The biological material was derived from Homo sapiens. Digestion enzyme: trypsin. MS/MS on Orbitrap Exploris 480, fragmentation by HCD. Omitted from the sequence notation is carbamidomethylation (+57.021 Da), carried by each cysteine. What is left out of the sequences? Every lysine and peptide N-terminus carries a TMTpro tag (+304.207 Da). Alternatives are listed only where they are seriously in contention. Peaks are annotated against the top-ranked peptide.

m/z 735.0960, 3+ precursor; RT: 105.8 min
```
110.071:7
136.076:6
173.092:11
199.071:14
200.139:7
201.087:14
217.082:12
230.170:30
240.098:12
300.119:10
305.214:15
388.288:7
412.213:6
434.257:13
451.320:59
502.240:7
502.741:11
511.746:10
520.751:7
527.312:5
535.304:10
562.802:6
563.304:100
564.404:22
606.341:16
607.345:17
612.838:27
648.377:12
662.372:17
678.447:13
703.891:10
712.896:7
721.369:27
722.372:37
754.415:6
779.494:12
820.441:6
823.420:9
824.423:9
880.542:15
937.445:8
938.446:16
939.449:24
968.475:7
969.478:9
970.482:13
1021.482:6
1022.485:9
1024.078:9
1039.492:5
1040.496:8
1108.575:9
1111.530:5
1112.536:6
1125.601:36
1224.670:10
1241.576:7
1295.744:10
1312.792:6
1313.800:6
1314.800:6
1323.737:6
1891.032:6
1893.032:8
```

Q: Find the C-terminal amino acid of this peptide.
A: The residue is lysine (K).

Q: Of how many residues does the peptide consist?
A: Its length is 14 residues.

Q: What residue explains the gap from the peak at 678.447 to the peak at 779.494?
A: The residue mass of threonine (T) is 101.048, which matches the gap of 101.047.

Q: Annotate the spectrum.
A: 451.320 (y(1)) | 564.404 (y(2)) | 678.447 (y(3)) | 779.494 (y(4)) | 880.542 (y(5)) | 1125.601 (b(7)) | 563.304 (b(7)++) | 1224.670 (b(8)) | 612.838 (b(8)++) | 1323.737 (b(9)) | 662.372 (b(9)++) | 712.896 (b(10)++) | 820.441 (b(12)++) | 648.377 (b(3)-NH3) | 1108.575 (b(7)-NH3) | 703.891 (b(10)-H2O++) | 754.415 (b(11)-H2O++) | 1295.744 (a(9)) | 199.071 (internal TD-H2O) | 217.082 (internal TD) | 305.214 (tag ion)

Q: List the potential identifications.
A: FRGPFTDVVTTNLK [99%]

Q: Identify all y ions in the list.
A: y1, y2, y3, y4 and y5.